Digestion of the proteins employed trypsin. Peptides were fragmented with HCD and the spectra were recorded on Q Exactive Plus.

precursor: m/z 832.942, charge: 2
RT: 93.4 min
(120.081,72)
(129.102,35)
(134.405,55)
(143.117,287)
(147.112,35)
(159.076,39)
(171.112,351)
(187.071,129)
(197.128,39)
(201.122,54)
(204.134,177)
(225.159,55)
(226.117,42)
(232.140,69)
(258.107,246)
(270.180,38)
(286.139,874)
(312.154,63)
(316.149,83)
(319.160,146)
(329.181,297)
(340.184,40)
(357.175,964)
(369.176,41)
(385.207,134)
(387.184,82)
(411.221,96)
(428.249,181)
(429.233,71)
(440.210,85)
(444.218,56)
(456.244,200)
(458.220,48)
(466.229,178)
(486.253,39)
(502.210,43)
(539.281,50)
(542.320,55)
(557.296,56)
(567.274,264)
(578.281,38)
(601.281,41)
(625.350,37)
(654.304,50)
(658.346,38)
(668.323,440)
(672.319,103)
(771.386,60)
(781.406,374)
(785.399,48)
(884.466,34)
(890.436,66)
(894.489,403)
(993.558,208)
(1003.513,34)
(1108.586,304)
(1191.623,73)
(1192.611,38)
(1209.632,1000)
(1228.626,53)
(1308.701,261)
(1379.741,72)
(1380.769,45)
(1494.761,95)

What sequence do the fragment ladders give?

The precursor, m/z 832.942 with charge state 2+, has neutral mass 1663.869 Da.

The y series is read from the C-terminus and starts from water plus a proton (19.018):
y1 147.112: +128.094 = K
y2 204.134: +57.022 = G
y3 319.160: +115.026 = D
y4 466.229: +147.069 = F
y5 567.274: +101.045 = T
y6 668.323: +101.049 = T
y7 781.406: +113.083 = L/I
y8 894.489: +113.083 = L/I
y9 993.558: +99.069 = V
y10 1108.586: +115.028 = D
y11 1209.632: +101.046 = T
y12 1308.701: +99.069 = V
y13 1379.741: +71.040 = A
y14 1494.761: +115.020 = D
Intact peptide (MH+) less the final y ion: 170.12 = a gap consistent with A + V, or G + L/I

b-ion ladder, read starting at the N-terminus, from a single proton (1.007):
b2 171.112: +170.105 = a gap consistent with A + V, or G + L/I
b3 286.139: +115.027 = D
b4 357.175: +71.036 = A
b5 456.244: +99.069 = V
b6 557.296: +101.052 = T
b7 672.319: +115.023 = D
b8 771.386: +99.067 = V
b9 884.466: +113.080 = L/I

Putting the steps together: <gap 170.105>DAVTDVLLTTFDGK. This is not a full sequence. L stands for leucine or isoleucine, which have the same mass.

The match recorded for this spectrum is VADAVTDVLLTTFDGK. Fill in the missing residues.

VA accounts for the 170.105 gap (calc. 170.106).
Its calculated mass is 1663.867 Da, and the precursor gives 1663.869.

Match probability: 99%
Explained peaks: 120.081 (imm F), 129.102 (y1-H2O), 143.117 (a2), 147.112 (y1), 159.076 (int(AD-CO)), 171.112 (b2), 187.071 (int(AD)), 201.122 (int(VT)), 204.134 (y2), 258.107 (int(ADA)), 286.139 (b3), 316.149 (int(VTD)), 319.160 (y3), 329.181 (a4), 357.175 (b4), 387.184 (int(DAVT)), 428.249 (a5), 429.233 (int(TDVL)), 456.244 (b5), 466.229 (y4), 539.281 (b6-H2O), 557.296 (b6), 567.274 (y5), 654.304 (b7-H2O), 668.323 (y6), 672.319 (b7), 771.386 (b8), 781.406 (y7), 884.466 (b9), 894.489 (y8), 993.558 (y9), 1108.586 (y10), 1191.623 (y11-H2O), 1192.611 (y11-NH3), 1209.632 (y11), 1308.701 (y12), 1379.741 (y13), 1494.761 (y14)
Likely also present: GNEM[Oxidation]AEVLM[Oxidation]DFPQLTMTLPDGR (3+), giving 232.140 (y2), 444.218 (y4), 658.346 (y6), 890.436 (y8), 1228.626 (y11)